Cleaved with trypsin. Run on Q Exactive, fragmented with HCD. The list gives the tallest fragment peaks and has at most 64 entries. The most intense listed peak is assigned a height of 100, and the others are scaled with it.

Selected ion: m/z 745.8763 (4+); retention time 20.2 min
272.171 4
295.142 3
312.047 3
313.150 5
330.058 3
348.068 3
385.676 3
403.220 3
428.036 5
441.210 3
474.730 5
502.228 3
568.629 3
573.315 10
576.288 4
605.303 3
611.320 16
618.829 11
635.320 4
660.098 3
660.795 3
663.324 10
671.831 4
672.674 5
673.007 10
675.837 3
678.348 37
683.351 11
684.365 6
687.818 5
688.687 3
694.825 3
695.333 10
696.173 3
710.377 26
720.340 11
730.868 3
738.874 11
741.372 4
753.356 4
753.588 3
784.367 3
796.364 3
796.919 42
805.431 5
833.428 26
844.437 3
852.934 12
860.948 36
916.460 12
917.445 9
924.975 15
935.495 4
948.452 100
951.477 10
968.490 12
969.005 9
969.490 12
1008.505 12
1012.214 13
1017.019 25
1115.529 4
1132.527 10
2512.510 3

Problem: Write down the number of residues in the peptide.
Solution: 26 amino acid residues.

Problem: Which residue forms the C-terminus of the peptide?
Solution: Arginine, R.

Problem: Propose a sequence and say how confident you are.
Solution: {"YRQQSGLDPSQQVQEAALRDHPMVAR": "confident"}

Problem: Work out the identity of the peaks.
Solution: 573.315 is y5+; 710.377 is y6+; 618.829 is y11++; 683.351 is y12++; 796.919 is y14++; 860.948 is y15++; 924.975 is y16++; 968.490 is y17++; 1017.019 is y18++; 678.348 is y18+++; 576.288 is b4+; 663.324 is b5+; 720.340 is b6+; 833.428 is b7+; 948.452 is b8+; 474.730 is b8++; 1132.527 is b10+; 694.825 is b12++; 738.874 is y13-NH3++; 916.460 is y16-NH3++; 1008.505 is y18-NH3++; 805.431 is a7+; 741.372 is precursor-H2O++++; 295.142 is internal-PSQ-H2O; 313.150 is internal-PSQ; 441.210 is internal-PSQQ

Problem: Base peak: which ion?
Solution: That peak, m/z 948.452, is b8+: the first 8 residues (YRQQSGLD), charge 1+.

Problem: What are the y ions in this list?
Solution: y5, y6, y11, y12, y14, y15, y16, y17 and y18.

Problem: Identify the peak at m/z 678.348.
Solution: Identity of m/z 678.348: y18+++ - the last 18 residues (PSQQVQEAALRDHPMVAR), charge 3+.